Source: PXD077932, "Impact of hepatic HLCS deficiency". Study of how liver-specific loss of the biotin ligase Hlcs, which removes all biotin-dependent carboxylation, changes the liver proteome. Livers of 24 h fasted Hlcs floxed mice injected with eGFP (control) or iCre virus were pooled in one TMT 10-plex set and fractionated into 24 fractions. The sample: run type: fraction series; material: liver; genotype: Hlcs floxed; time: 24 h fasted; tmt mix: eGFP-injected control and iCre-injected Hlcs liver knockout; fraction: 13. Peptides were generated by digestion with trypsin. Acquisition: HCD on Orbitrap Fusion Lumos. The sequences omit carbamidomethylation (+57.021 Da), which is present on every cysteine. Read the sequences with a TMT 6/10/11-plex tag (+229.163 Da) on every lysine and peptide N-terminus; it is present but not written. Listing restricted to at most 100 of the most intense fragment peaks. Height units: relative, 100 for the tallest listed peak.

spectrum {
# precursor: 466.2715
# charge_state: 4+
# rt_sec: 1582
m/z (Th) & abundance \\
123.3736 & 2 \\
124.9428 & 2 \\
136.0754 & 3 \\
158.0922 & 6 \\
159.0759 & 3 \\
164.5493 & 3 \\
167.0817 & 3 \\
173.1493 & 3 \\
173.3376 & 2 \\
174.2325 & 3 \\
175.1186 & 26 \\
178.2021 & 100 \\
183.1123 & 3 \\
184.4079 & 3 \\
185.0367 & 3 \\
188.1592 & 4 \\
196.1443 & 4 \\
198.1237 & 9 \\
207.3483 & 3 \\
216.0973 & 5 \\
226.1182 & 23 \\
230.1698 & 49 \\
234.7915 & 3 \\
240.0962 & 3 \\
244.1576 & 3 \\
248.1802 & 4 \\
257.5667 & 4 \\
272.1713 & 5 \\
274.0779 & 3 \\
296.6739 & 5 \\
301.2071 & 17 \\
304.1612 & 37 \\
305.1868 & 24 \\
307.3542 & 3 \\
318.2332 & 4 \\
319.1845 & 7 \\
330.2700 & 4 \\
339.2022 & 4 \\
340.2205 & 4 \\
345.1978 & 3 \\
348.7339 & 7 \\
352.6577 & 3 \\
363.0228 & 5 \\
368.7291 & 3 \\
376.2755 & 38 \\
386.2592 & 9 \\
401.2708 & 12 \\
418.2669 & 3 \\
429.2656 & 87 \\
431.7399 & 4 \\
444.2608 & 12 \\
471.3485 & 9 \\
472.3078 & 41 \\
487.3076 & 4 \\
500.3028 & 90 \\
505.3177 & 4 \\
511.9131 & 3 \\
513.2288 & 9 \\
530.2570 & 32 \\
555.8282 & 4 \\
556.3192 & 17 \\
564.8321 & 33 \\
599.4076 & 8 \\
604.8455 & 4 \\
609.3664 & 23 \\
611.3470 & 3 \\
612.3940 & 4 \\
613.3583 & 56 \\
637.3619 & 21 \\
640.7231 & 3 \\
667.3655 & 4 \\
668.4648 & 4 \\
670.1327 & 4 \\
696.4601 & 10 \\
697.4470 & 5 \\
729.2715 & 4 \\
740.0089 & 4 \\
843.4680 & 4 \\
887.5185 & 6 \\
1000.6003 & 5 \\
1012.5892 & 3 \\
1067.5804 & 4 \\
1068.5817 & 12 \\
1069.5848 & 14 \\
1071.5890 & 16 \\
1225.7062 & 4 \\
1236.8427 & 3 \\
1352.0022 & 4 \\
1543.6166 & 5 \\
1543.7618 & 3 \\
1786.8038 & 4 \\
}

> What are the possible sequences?
  AQAHPQLKPEER [0.99]

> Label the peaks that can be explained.
- 158.0922: y1-NH3
- 175.1186: y1
- 198.1237: internal PQ-CO
- 226.1182: internal PQ
- 230.1698: cleaved tag
- 301.2071: b1
- 304.1612: y2
- 319.1845: b4^2
- 339.2022: internal PQL
- 401.2708: a2
- 429.2656: b2
- 431.7399: b6^2
- 444.2608: y5^2
- 471.3485: internal LK
- 472.3078: a3
- 500.3028: b3
- 513.2288: y4-NH3
- 530.2570: y4
- 555.8282: y7-H2O^2
- 556.3192: y7-NH3^2
- 564.8321: y7^2
- 599.4076: internal QLK
- 604.8455: y8-NH3^2
- 609.3664: a4
- 613.3583: y8^2
- 637.3619: b4
- 696.4601: internal PQLK
- 697.4470: internal LKPE
- 887.5185: y5
- 1000.6003: y6
- 1225.7062: y8

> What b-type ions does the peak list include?
b1, b2, b3, b4 and b6.

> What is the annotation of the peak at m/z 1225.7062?
Ion y8 is the peak at m/z 1225.7062: the last 8 residues (PQLKPEER), charge 1+.

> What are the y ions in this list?
y1, y2, y4, y5, y6, y7 and y8.

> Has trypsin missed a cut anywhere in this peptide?
None.